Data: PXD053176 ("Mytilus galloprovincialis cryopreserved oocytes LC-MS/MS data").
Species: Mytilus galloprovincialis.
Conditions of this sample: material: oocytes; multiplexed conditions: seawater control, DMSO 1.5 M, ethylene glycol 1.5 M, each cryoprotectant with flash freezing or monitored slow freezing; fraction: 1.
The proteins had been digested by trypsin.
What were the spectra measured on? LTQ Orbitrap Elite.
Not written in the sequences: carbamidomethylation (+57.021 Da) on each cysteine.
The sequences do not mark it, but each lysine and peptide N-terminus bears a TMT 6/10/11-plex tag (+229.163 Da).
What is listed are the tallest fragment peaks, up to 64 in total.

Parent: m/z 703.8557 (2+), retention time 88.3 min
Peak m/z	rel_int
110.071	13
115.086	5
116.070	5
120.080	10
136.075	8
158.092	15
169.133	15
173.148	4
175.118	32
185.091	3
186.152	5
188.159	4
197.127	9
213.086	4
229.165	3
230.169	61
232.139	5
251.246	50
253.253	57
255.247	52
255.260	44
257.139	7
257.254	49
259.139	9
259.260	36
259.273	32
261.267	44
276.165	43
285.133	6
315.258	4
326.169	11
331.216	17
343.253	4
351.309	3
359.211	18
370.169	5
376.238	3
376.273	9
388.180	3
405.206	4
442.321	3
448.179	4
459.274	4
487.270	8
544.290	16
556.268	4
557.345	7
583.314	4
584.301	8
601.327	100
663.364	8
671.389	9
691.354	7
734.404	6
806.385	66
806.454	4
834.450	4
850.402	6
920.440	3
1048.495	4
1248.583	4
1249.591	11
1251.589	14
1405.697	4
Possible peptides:
- EQGFDPVETR (99%)
Mods: only the fixed ones; Molecular formula: C58[13C]4H96N15[15N]O21; Precursor error: -5.1 ppm; Backbone bonds with an ion: 8 of 9; Order taken from the database: P6-V7
What each peak is:
y(1): 175.118
y(2): 276.165
y(3): 405.206
y(5): 601.327
y(8): 920.440
y(9): 1048.495
b(1): 359.211
b(2): 487.270
b(3): 544.290
b(4): 691.354
b(5): 806.385
y(1)-NH3: 158.092
y(2)-NH3: 259.139
y(3)-NH3: 388.180
y(5)-H2O: 583.314
y(5)-NH3: 584.301
a(1): 331.216
a(2): 459.274
a(4): 663.364
int PVE: 326.169
int QGFD: 448.179
immonium F: 120.080
cleaved tag: 230.169
Likely also present: IVDNYPAETR/2 at m/z 703.87, with b(2) 442.321, b(3) 557.345, b(4) 671.389, b(5) 834.450, y(7) 850.402